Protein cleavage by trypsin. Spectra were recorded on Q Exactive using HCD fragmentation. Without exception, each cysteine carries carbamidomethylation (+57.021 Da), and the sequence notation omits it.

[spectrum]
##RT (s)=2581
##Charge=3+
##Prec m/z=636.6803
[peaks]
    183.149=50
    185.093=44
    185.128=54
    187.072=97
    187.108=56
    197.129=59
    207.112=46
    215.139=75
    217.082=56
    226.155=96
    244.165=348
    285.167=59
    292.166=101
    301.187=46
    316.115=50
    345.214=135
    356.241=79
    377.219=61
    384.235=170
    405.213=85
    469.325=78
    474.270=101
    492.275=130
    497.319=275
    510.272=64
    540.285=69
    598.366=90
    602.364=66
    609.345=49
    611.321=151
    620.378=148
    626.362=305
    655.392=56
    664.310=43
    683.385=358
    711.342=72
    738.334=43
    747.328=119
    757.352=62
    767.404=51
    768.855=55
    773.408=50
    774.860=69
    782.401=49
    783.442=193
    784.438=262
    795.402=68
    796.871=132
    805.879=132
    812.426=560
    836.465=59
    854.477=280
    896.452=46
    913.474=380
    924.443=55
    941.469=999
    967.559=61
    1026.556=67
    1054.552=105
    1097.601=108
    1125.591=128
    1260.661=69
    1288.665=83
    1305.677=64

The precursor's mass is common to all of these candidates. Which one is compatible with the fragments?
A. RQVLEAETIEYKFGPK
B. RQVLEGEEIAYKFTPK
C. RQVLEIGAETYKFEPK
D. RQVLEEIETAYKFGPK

(B)

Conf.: secure, 99%
Peak identities:
| m/z | ion |
|---|---|
| 941.469 | b8 |
| 812.426 | b7 |
| 913.474 | a8 |
| 683.385 | b6 |
| 244.165 | y2 |
| 626.362 | b5 |
| 854.477 | y7 |
| 497.319 | b4 |
| 783.442 | y6 |
| 384.235 | b3 |
| 620.378 | y5 |
| 345.214 | y3 |
| 1125.591 | b10 |
| 1097.601 | a10 |
| 1054.552 | b9 |
| 474.270 | y4-H2O |
| 292.166 | int(YK) |
| 187.072 | int(EG) |
| 226.155 | y2-H2O |
| 598.366 | a5 |
| 356.241 | a3 |
| 469.325 | a4 |
| 540.285 | int(YKFT) |
| 795.402 | b7-NH3 |
| 1026.556 | a9 |
| 602.364 | y5-H2O |
| 510.272 | int(AYKF) |
| 967.559 | y8 |
| 377.219 | int(KFT) |
| 285.167 | b2 |
| 836.465 | y7-H2O |
| 655.392 | a6 |
| 924.443 | b8-NH3 |
| 185.128 | int(IA) |
| 773.408 | b13-H2O(2+) |
| 316.115 | int(EGE) |